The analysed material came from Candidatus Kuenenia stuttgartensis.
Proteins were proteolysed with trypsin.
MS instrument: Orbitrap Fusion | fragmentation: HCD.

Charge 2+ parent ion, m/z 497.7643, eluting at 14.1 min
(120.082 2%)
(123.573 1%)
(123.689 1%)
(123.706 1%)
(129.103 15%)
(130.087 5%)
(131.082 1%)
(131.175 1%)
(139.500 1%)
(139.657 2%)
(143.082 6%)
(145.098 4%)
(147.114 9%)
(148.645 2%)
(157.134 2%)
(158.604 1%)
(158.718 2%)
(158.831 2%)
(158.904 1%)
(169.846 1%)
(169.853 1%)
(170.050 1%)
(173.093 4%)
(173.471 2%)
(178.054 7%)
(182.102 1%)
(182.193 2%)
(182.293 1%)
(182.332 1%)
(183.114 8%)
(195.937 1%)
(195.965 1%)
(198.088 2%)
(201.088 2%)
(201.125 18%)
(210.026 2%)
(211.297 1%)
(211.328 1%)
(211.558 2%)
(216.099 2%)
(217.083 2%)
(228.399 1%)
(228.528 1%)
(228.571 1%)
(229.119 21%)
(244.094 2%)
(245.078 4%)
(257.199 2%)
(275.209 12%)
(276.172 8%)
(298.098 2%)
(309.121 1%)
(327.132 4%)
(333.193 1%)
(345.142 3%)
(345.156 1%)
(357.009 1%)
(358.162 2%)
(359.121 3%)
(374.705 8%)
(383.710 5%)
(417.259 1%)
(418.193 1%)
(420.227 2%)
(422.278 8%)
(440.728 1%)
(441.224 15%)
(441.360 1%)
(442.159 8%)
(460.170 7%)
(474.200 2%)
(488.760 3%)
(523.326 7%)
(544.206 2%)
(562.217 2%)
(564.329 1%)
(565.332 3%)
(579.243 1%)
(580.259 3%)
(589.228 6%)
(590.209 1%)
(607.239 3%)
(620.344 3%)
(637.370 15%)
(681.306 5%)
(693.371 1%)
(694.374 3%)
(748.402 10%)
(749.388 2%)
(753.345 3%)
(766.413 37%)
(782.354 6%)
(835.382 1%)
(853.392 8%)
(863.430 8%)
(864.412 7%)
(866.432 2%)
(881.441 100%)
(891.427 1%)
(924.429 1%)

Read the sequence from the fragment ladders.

Precursor m/z 497.7643 at 2+ works out to 993.514 Da neutral mass.

Reading from the C-terminal end, the y series starts at water plus a proton (19.018):
y1 147.114: +128.096 = K
y2 275.209: +128.095 = K
y3 422.278: +147.069 = F
y4 523.326: +101.048 = T
y5 637.370: +114.044 = N
y6 766.413: +129.043 = E
y7 881.441: +115.028 = D
Between the last y ion and the whole peptide (MH+): 113.08 = L/I

From the N-terminus, the b series, with one proton (1.007) as its origin:
b2 229.119: +228.112 = a mass that would fit D + L/I, or E + V, or M + P
b3 358.162: +129.043 = E

The matched sequence, IDENTFKK, has a theoretical mass of 993.513 Da. The masses do not tell L from I, so that choice is not read from the ladders.

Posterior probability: 99%
Annotation:
  147.114 y1
  275.209 y2
  422.278 y3
  523.326 y4
  637.370 y5
  766.413 y6
  383.710 y6 2+
  881.441 y7
  441.224 y7 2+
  229.119 b2
  358.162 b3
  129.103 y1-H2O
  130.087 y1-NH3
  257.199 y2-H2O
  620.344 y5-NH3
  748.402 y6-H2O
  749.388 y6-NH3
  374.705 y6-H2O 2+
  863.430 y7-H2O
  864.412 y7-NH3
  201.125 a2
  488.760 precursor-H2O 2+
  198.088 int NT-H2O
  216.099 int NT
  217.083 int DE-CO
  244.094 int EN
  245.078 int DE
  276.172 int FK
  327.132 int ENT-H2O
  345.142 int ENT
  359.121 int DEN
  460.170 int DENT
  120.082 F immonium